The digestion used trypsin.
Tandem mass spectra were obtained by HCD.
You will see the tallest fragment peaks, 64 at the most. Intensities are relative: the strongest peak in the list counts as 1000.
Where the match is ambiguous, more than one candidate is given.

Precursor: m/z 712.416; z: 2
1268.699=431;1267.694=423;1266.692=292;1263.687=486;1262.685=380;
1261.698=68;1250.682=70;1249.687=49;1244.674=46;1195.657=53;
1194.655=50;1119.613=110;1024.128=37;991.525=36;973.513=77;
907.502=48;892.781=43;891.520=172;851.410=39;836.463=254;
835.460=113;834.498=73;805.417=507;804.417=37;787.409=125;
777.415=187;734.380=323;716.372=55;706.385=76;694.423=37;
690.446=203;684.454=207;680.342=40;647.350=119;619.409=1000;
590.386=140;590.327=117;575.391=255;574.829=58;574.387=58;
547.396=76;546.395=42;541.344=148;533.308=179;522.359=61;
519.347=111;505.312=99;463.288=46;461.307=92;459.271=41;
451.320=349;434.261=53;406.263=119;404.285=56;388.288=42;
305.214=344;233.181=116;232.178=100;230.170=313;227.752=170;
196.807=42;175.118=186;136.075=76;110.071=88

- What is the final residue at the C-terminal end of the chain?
  Lysine (K)

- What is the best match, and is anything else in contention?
  (tmtpro)-PMGGSAPAK(tmtpro) - 0.99

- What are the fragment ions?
  451.320 = y1, 522.359 = y2, 619.409 = y3, 690.446 = y4, 834.498 = y6, 891.520 = y7, 533.308 = b2, 590.327 = b3, 647.350 = b4, 734.380 = b5, 805.417 = b6, 973.513 = b8, 716.372 = b5-H2O, 787.409 = b6-H2O, 505.312 = a2, 706.385 = a5, 305.214 = cleaved tag

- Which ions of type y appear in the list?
  y1, y2, y3, y4, y6 and y7.